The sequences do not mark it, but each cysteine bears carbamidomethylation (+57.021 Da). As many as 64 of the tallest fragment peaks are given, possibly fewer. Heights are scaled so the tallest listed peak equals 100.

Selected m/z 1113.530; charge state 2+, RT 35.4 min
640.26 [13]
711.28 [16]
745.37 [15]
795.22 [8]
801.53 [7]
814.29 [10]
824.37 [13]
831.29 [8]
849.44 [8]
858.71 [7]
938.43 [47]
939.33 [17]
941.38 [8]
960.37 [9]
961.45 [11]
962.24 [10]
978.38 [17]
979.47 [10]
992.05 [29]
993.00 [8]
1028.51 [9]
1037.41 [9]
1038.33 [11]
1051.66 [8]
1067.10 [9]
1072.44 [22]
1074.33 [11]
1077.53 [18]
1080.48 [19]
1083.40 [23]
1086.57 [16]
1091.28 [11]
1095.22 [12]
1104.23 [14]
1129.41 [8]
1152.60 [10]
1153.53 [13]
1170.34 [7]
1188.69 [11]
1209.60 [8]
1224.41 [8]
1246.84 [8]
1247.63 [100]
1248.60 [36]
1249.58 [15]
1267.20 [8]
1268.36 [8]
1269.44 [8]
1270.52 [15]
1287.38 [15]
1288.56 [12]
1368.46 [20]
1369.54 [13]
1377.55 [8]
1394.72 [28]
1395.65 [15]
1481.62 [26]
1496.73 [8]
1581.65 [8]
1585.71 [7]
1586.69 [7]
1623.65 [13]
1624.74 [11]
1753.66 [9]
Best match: EITEENDFPIVNLASGEYGK picked at isotope +1
Confidence: weak
Could also be: EITEEDDFPIVNLASGEYGK (very weak)
Explained peaks, assuming the first:
640.26 [13] (y6)
711.28 [16] (y7)
745.37 [15] (?)
795.22 [8] (?)
801.53 [7] (?)
814.29 [10] (b7-17)
824.37 [13] (y8)
831.29 [8] (b7)
849.44 [8] (?)
858.71 [7] (?)
938.43 [47] (y9)
939.33 [17] (y9 13C)
941.38 [8] (y17^2)
960.37 [9] (b8-18)
961.45 [11] (b8-17)
962.24 [10] (?)
978.38 [17] (b8)
979.47 [10] (b8 13C)
992.05 [29] (y18^2)
993.00 [8] (?)
1028.51 [9] (?)
1037.41 [9] (y10)
1038.33 [11] (?)
1051.66 [8] (?)
1067.10 [9] (?)
1072.44 [22] (?)
1074.33 [11] (?)
1077.53 [18] (?)
1080.48 [19] (?)
1083.40 [23] (?)
1086.57 [16] (?)
1091.28 [11] (?)
1095.22 [12] (?)
1104.23 [14] (prec-18^2)
1129.41 [8] (?)
1152.60 [10] (?)
1153.53 [13] (?)
1170.34 [7] (?)
1188.69 [11] (?)
1209.60 [8] (?)
1224.41 [8] (?)
1246.84 [8] (?)
1247.63 [100] (y12)
1248.60 [36] (y12 13C)
1249.58 [15] (?)
1267.20 [8] (?)
1268.36 [8] (?)
1269.44 [8] (?)
1270.52 [15] (b11-17)
1287.38 [15] (?)
1288.56 [12] (?)
1368.46 [20] (?)
1369.54 [13] (?)
1377.55 [8] (?)
1394.72 [28] (y13)
1395.65 [15] (y13 13C)
1481.62 [26] (?)
1496.73 [8] (b13-18)
1581.65 [8] (?)
1585.71 [7] (b14)
1586.69 [7] (b14 13C)
1623.65 [13] (y15)
1624.74 [11] (y15 13C)
1753.66 [9] (?)

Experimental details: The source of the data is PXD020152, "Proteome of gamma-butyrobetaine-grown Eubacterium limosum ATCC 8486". Organism(s): Eubacterium limosum. The sample: strain: ATCC 8486; genome: CP019962.1; material: cells; treatment: gamma-butyrobetaine as growth substrate; dose: 50 mM; medium: defined anaerobic low salt medium. Cleavage enzyme: trypsin. Source instrument: Orbitrap Fusion. Low-resolution MS/MS; allow 0.5 m/z on fragment masses.